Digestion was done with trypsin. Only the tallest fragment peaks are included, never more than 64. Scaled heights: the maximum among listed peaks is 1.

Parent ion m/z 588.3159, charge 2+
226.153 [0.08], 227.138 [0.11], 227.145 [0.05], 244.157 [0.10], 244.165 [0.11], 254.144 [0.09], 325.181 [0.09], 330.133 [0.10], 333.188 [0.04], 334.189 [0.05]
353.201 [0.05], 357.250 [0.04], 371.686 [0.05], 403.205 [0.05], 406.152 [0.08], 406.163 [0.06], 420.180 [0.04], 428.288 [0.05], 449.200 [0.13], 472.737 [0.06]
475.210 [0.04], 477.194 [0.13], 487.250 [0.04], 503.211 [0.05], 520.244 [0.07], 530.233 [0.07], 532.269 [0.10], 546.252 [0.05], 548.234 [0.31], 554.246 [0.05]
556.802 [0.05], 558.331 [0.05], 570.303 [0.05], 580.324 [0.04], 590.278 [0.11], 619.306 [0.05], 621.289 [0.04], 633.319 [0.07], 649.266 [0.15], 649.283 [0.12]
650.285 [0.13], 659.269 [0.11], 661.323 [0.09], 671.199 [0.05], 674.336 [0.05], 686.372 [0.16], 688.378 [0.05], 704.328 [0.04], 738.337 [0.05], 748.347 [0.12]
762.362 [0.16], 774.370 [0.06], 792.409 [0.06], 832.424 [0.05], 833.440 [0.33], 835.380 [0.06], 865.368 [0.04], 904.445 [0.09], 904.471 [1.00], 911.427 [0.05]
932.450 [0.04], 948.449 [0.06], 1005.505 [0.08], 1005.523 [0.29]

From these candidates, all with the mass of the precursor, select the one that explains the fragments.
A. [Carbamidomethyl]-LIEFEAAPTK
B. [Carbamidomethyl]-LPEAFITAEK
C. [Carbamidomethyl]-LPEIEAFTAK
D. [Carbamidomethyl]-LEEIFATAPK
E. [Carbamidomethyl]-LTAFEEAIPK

It is E, [Carbamidomethyl]-LTAFEEAIPK.

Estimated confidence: fairly high
Marked peaks:
ion	m/z
y8	904.471
y7	833.440
y9	1005.523
y6	686.372
int(AFEE)	477.194
int(TAFE)	449.200
b6	748.347
y2-NH3	227.138
y2	244.165
y2-H2O	226.153
int(FEE)	406.163
b5	619.306
y4	428.288
y3	357.250